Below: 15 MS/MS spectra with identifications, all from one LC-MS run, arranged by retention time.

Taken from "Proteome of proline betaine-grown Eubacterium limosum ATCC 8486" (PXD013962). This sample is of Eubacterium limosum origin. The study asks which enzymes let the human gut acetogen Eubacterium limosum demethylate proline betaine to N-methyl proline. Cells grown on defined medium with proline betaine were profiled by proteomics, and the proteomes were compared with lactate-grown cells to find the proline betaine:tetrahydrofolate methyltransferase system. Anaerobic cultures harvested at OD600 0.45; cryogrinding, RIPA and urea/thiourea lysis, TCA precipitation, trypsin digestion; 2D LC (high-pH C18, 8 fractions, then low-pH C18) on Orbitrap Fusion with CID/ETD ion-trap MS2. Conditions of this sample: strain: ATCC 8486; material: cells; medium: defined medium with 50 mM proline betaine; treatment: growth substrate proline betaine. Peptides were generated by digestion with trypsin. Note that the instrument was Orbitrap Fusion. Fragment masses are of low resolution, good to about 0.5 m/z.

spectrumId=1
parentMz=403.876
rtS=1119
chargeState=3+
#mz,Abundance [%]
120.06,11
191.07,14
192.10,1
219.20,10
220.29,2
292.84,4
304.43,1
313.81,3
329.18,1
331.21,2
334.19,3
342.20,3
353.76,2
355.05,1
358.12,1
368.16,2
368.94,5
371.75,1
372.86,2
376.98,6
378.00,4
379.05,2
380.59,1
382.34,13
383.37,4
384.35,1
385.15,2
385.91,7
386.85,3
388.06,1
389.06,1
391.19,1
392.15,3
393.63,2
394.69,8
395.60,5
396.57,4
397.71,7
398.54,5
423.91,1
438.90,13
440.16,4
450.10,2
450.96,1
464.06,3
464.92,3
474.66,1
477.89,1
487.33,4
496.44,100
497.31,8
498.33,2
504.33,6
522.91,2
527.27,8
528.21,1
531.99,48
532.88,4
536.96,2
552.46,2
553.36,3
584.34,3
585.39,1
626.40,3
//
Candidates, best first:
#1 FADIHVSGHAR (confidence 99%)
Cleavages seen: 7 of 10 | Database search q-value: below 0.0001 | Observed mass: 1208.606 Da
Peak annotations:
120.06	immonium F
191.07	a2
219.20	b2
313.81	y6^2
334.19	b3
342.20	b6^2
382.34	y7^2
385.91	b7^2
438.90	y8^2
440.16	y4
496.44	y9^2
527.27	y5
528.21	y5 iso1
531.99	y10^2
584.34	b5
585.39	b5 iso1
626.40	y6

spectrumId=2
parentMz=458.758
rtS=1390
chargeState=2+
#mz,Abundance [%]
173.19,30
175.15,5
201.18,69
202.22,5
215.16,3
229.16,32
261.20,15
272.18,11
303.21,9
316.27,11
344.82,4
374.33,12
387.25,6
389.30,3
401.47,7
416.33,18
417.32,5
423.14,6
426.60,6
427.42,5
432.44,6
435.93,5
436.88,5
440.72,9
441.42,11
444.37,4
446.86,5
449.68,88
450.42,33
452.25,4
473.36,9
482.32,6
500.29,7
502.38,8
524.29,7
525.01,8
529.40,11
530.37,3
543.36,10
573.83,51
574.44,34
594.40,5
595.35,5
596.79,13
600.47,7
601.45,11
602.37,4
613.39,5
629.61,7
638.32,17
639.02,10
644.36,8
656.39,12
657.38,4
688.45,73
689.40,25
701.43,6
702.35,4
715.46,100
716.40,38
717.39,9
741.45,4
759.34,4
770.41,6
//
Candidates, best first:
#1 DLSQVINK (confidence 99%)
Cleavages seen: 6 of 7 | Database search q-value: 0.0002 | Observed mass: 915.501 Da
Peak annotations:
201.18	a2
229.16	b2
261.20	y2
316.27	b3
374.33	y3
444.37	b4
449.68	p-18^2
473.36	y4
543.36	b5
601.45	y5
602.37	y5 iso1
638.32	b6-18
656.39	b6
657.38	b6 iso1
688.45	y6
689.40	y6 iso1
770.41	b7

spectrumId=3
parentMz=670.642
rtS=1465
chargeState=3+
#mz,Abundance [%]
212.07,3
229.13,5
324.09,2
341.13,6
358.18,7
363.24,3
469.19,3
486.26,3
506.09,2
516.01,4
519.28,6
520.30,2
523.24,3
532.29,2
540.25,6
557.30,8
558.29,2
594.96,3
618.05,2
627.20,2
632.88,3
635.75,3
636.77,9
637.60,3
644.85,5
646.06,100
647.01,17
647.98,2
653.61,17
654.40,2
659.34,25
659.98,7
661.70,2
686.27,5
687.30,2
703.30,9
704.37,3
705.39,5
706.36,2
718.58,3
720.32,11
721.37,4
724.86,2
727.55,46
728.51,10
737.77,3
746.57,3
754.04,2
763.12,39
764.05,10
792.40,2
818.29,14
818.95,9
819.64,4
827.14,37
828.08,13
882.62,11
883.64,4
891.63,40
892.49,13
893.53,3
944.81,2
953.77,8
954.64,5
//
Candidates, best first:
#1 NNEQAYPYHTSWGVSTR (confidence 99%)
Cleavages seen: 10 of 16 | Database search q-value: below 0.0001 | Observed mass: 2008.904 Da
Peak annotations:
212.07	b2-17
229.13	b2
341.13	b3-17
358.18	b3
363.24	y3
469.19	b4-17
486.26	b4
516.01	y9^2
519.28	y5
520.30	y5 iso1
540.25	b5-17
557.30	b5
558.29	b5 iso1
636.77	y11-18^2
646.06	y11^2
653.61	b11^2
703.30	b6-17
704.37	b6-17 iso1
705.39	y6
706.36	y6 iso1
720.32	b6
721.37	b6 iso1
727.55	y12^2
746.57	b12^2
763.12	y13^2
792.40	y7
818.29	y14-18^2 or y14-17^2
827.14	y14^2
882.62	y15-18^2
891.63	y15^2

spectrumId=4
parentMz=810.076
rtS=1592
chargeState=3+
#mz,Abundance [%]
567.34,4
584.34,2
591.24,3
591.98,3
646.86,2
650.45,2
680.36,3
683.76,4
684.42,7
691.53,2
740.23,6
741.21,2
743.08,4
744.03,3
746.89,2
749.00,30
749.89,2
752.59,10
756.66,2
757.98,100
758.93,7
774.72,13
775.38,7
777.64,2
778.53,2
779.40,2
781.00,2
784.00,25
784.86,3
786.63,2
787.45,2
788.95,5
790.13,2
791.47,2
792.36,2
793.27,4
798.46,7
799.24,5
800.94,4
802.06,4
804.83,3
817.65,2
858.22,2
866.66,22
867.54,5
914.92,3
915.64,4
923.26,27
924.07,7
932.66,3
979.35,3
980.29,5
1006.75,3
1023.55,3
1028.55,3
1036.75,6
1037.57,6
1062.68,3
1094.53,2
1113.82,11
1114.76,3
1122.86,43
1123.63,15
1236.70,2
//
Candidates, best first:
#1 AIGDNLIDIHGQHEHQSLFQR (confidence 99%)
Cleavages seen: 7 of 20 | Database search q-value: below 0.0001 | Observed mass: 2427.206 Da
Peak annotations:
584.34	b6
650.45	y5
752.59	y12^2
778.53	y6
866.66	y14^2
923.26	y15^2
1062.68	b10
1113.82	y19-18^2
1122.86	y19^2

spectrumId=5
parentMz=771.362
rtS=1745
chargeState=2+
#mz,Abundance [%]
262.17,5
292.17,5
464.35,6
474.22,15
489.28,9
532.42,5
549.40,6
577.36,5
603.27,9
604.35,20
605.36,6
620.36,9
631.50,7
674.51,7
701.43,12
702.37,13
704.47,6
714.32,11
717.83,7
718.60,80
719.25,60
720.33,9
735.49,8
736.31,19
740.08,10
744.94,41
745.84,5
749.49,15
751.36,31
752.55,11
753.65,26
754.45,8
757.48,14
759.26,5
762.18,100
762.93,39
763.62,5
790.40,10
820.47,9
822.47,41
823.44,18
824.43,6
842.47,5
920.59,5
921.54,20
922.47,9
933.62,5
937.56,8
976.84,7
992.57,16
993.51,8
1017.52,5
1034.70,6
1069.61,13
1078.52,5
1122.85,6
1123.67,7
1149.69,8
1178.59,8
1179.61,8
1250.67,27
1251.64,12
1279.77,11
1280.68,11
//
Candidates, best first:
#1 YQTDTIDQIMADK (confidence 95%)
Cleavages seen: 8 of 12 | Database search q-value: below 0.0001 | Observed mass: 1540.709 Da
Peak annotations:
262.17	y2
292.17	b2
464.35	y4
577.36	y5
704.47	b6-18
762.18	p-18^2
820.47	y7
933.62	y8
1017.52	y9-17
1034.70	y9
1078.52	b9
1149.69	y10
1250.67	y11
1251.64	y11 iso1

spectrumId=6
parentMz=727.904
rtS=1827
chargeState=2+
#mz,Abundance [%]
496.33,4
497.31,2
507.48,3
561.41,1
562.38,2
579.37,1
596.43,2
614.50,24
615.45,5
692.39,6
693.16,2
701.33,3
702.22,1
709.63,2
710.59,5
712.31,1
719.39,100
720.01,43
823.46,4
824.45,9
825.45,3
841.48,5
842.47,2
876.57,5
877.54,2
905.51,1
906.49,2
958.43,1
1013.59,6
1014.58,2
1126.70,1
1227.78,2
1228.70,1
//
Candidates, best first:
#1 QVTLHFDPLGSLK (confidence 90%)
Cleavages seen: 3 of 12 | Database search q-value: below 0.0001 | Observed mass: 1453.793 Da
Peak annotations:
507.48	y9^2
561.41	b5-18
562.38	b5-17
579.37	b5
596.43	y6-18
614.50	y6
615.45	y6 iso1
719.39	p-18^2
823.46	b7-18
824.45	b7-17
825.45	b7-17 iso1
841.48	b7
842.47	b7 iso1
876.57	y8
877.54	y8 iso1
1013.59	y9
1014.58	y9 iso1

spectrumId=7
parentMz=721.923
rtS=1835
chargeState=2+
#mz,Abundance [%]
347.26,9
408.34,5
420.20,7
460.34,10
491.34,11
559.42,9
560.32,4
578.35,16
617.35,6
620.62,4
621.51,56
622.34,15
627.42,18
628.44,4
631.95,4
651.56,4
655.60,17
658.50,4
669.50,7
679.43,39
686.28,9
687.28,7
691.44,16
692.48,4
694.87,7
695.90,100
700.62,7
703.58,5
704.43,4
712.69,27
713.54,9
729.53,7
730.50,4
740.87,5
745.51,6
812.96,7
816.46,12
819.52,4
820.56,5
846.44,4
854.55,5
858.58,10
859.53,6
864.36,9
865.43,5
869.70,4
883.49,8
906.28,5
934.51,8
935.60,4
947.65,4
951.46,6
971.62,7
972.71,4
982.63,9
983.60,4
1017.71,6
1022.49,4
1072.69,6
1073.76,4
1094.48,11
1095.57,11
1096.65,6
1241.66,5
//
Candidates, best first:
#1 LAGQTLEAVVIATR selected as M+1 (confidence 90%)
Cleavages seen: 8 of 13 | Observed mass: 1441.831 Da (M+1 peak)
Peak annotations:
347.26	y3
460.34	y4
559.42	y5
560.32	y5 iso1
658.50	y6
712.69	p-18^2
729.53	y7
730.50	y7 iso1
858.58	y8
859.53	y8 iso1
883.49	b9
971.62	y9
972.71	y9 iso1
982.63	b10
983.60	b10 iso1
1072.69	y10
1073.76	y10 iso1
1095.57	b11
1096.65	b11 iso1

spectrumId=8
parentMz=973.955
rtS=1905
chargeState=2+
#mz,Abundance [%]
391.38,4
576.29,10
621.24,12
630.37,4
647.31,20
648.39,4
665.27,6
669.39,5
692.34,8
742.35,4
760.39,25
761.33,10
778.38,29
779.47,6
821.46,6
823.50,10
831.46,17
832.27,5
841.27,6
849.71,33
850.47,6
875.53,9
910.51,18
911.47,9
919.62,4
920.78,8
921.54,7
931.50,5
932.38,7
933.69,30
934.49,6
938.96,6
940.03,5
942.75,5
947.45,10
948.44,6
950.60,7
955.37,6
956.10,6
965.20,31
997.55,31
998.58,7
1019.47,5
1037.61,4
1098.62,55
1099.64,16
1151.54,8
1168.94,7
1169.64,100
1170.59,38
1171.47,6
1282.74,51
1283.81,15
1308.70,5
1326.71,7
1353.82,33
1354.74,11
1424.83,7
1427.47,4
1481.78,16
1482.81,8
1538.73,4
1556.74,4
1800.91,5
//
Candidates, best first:
#1 TFGC(+57.02)GAAIATSSMATEMIK (confidence 99%)
Cleavages seen: 13 of 18 | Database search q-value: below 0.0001 | Observed mass: 1945.895 Da
Peak annotations:
391.38	y3
576.29	b6-18
621.24	y5
647.31	b7-18
648.39	b7-18 iso1
665.27	b7
692.34	y6
760.39	b8-18
761.33	b8-18 iso1
778.38	b8
779.47	b8 iso1
823.50	y7
831.46	b9-18
832.27	b9-18 iso1
849.71	y17^2 or b9
910.51	y8
911.47	y8 iso1
932.38	b10-18
950.60	b10
965.20	p-18^2
997.55	y9
998.58	y9 iso1
1019.47	b11-18
1037.61	b11
1098.62	y10
1099.64	y10 iso1
1151.54	y11-18
1169.64	y11
1170.59	y11 iso1
1282.74	y12
1283.81	y12 iso1
1308.70	b14-18
1326.71	b14
1353.82	y13
1354.74	y13 iso1
1424.83	y14
1481.78	y15
1482.81	y15 iso1
1538.73	b16-18
1556.74	b16
1800.91	b18

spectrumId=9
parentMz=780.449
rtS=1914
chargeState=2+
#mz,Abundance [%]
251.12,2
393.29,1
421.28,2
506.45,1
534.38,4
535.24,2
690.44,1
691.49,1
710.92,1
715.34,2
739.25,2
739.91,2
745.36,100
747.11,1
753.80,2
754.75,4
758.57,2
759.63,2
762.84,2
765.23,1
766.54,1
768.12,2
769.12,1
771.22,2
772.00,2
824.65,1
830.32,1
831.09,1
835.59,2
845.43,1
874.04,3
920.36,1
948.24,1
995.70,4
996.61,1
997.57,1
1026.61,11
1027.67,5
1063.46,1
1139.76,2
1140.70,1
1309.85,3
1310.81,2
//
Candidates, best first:
#1 HLGLIPVDELQGLR (confidence 90%)
Cleavages seen: 4 of 13 | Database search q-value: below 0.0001 | Observed mass: 1558.883 Da
Peak annotations:
421.28	b4
534.38	b5
535.24	b5 iso1
715.34	y6
1026.61	y9
1027.67	y9 iso1
1309.85	y12
1310.81	y12 iso1

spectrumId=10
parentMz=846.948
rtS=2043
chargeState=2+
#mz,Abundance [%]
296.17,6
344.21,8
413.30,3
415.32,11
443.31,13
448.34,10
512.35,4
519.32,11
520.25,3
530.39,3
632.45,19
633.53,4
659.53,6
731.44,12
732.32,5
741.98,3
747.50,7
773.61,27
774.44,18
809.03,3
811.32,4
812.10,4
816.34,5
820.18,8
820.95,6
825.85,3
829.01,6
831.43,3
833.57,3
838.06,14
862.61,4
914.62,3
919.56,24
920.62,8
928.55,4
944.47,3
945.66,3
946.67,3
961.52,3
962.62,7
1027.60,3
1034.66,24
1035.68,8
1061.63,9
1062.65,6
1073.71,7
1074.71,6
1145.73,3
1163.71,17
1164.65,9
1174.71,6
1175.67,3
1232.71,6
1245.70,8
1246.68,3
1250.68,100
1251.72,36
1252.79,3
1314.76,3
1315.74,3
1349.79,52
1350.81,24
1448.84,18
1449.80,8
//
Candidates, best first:
#1 FPVVSEDGMVLASITK (confidence 99%)
Cleavages seen: 12 of 15 | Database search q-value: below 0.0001 | Observed mass: 1691.881 Da
Peak annotations:
344.21	b3
415.32	a4
443.31	b4
448.34	y4
512.35	b5-18
519.32	y5
520.25	y5 iso1
530.39	b5
632.45	y6
633.53	y6 iso1
659.53	b6
731.44	y7
732.32	y7 iso1
773.61	y15^2
774.44	b7
831.43	b8
838.06	p-18^2
862.61	y8
919.56	y9
920.62	y9 iso1
944.47	b9-18
962.62	b9
1034.66	y10
1035.68	y10 iso1
1061.63	b10
1062.65	b10 iso1
1145.73	y11-18
1163.71	y11
1164.65	y11 iso1
1174.71	b11
1175.67	b11 iso1
1232.71	y12-18
1245.70	b12
1246.68	b12 iso1
1250.68	y12
1251.72	y12 iso1
1314.76	b13-18
1349.79	y13
1350.81	y13 iso1
1448.84	y14
1449.80	y14 iso1

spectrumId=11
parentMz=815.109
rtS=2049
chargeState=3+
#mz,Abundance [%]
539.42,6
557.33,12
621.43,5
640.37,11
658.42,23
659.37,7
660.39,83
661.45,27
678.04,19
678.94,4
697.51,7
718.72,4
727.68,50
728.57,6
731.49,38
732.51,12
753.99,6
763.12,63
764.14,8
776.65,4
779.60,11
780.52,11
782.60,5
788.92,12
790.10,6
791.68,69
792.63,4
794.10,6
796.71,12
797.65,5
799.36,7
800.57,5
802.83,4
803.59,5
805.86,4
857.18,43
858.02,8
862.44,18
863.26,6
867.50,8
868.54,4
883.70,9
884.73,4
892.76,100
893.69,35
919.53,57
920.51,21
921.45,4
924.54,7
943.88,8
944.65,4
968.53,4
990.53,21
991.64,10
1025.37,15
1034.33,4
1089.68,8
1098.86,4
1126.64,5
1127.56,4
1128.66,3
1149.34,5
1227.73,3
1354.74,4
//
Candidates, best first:
#1 TATGLLTPTSGQLLVAGMAPSVETK (confidence 90%)
Cleavages seen: 8 of 24 | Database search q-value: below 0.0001 | Observed mass: 2442.305 Da
Peak annotations:
539.42	b6-18
557.33	b6
621.43	b13^2
640.37	b7-18
658.42	b7 or y13^2
660.39	y6
661.45	y6 iso1
678.04	b14^2
727.68	b15^2
731.49	y7
732.51	y7 iso1
753.99	b16-18^2
763.12	b16^2
791.68	b17^2
857.18	b18^2
862.44	y8
863.26	y8 iso1
883.70	b19-18^2
892.76	b19^2
919.53	y9
920.51	y9 iso1
990.53	y10
991.64	y10 iso1
1025.37	b22-18^2
1354.74	b14

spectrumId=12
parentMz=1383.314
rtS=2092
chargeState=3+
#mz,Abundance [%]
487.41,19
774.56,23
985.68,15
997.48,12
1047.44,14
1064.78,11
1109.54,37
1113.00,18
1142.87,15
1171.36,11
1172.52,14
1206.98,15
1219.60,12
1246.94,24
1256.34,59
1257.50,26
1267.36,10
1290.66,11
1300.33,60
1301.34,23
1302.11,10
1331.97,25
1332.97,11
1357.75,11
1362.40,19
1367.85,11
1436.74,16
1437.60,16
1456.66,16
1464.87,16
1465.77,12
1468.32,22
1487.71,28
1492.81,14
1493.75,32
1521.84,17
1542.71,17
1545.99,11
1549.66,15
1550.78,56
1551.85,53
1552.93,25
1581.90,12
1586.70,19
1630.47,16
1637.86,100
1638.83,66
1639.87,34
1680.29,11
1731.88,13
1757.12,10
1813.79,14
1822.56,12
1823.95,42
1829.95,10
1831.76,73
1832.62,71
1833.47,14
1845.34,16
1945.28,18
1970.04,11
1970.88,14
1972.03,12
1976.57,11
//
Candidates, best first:
#1 C(+57.02)ALDYELLAQSIGGGHGQVANEGAVSPAC(+57.02)LGYDSSLPENK (confidence 90%)
Cleavages seen: 13 of 39 | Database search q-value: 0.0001 | Observed mass: 4146.920 Da
Peak annotations:
487.41	y4
774.56	y7
985.68	b19^2
997.48	y19^2
1109.54	y10
1142.87	b22^2
1171.36	b23^2
1206.98	b24^2
1256.34	b25^2
1290.66	b26-18^2
1357.75	y27^2
1436.74	y13-17
1437.60	y13-17 iso1
1550.78	y14
1551.85	y14 iso1
1630.47	b32^2
1637.86	y15
1638.83	y15 iso1
1822.56	b36-18^2
1831.76	b36^2
1845.34	y36^2
1970.04	b19
1970.88	b19 iso1

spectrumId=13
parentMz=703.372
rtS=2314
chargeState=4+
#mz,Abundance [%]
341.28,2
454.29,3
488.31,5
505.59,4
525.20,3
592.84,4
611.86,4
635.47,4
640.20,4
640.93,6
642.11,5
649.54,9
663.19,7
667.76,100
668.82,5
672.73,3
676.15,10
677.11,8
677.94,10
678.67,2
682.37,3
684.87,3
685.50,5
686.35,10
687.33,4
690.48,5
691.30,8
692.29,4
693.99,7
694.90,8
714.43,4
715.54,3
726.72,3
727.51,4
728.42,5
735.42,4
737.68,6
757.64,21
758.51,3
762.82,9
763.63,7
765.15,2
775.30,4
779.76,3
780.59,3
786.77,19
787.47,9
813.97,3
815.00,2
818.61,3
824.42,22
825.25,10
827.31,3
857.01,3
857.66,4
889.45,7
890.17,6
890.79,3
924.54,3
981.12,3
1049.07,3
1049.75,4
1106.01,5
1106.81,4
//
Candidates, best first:
#1 SGPVIAGMLDKDLYEVVHTAILPDEK (confidence 99%)
Cleavages seen: 7 of 25 | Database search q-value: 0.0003 | Observed mass: 2809.459 Da
Peak annotations:
341.28	b4
454.29	b5
488.31	y4
525.20	b6
649.54	b13^2
676.15	y12^2 or b19^3
714.43	y6
757.64	y13^2
762.82	y20^3
813.97	y14^2
824.42	y22^3

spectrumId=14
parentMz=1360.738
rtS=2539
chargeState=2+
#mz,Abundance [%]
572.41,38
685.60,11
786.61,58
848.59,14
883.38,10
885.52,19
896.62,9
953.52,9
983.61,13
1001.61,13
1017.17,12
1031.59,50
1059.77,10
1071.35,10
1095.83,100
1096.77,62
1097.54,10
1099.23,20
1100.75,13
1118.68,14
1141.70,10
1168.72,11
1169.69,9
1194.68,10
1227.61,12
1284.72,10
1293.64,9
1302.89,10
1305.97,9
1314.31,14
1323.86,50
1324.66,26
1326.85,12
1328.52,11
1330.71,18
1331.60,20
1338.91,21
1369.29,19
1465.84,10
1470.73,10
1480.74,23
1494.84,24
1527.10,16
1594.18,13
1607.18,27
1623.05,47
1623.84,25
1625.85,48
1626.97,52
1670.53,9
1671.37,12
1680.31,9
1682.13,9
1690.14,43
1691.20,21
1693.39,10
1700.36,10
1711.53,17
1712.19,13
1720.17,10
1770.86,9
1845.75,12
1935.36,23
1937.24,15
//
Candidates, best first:
#1 LGLDEETQDILGIEVPLVTIPVSGGR (confidence 90%)
Cleavages seen: 11 of 25 | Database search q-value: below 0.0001 | Observed mass: 2719.461 Da
Peak annotations:
572.41	y6
685.60	y7
786.61	y8
885.52	y9
983.61	b9-18
1001.61	b9
1095.83	y11
1096.77	y11 iso1
1194.68	y12
1227.61	b11
1284.72	b12
1305.97	y13-18
1323.86	y13
1324.66	y13 iso1
1527.10	b14
1607.18	y16
1625.85	b15
1626.97	b15 iso1
1720.17	y17
1935.36	b18

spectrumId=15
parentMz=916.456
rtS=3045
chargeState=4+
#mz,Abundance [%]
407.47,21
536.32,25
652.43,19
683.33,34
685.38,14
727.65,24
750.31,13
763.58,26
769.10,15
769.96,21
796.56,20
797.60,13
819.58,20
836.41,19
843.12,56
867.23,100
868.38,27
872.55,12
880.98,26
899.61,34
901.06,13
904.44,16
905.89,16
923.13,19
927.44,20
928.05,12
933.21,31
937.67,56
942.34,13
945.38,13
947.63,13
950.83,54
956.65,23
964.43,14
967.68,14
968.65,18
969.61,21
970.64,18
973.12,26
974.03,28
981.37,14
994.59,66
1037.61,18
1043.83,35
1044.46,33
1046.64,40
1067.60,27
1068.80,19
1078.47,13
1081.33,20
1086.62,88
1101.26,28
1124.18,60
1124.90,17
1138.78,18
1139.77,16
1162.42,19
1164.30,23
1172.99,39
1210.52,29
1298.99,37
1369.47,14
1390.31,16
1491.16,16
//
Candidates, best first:
#1 EHLEETIASLEHGNEALAFSSGMAAVTALFELFK (confidence 90%)
Cleavages seen: 15 of 33 | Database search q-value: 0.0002 | Observed mass: 3661.795 Da
Peak annotations:
407.47	y3
536.32	y4
683.33	y5
796.56	y6
797.60	y6 iso1
867.23	y7
868.38	y7 iso1
880.98	b16^2
937.67	b17^2
956.65	b28^3
968.65	y8
973.12	b18^2
1046.64	b19^2
1067.60	y9
1068.80	y9 iso1
1124.18	b32^3
1138.78	y10
1139.77	y10 iso1
1162.42	b22^2
1172.99	b33^3
1298.99	b25^2
1491.16	b29^2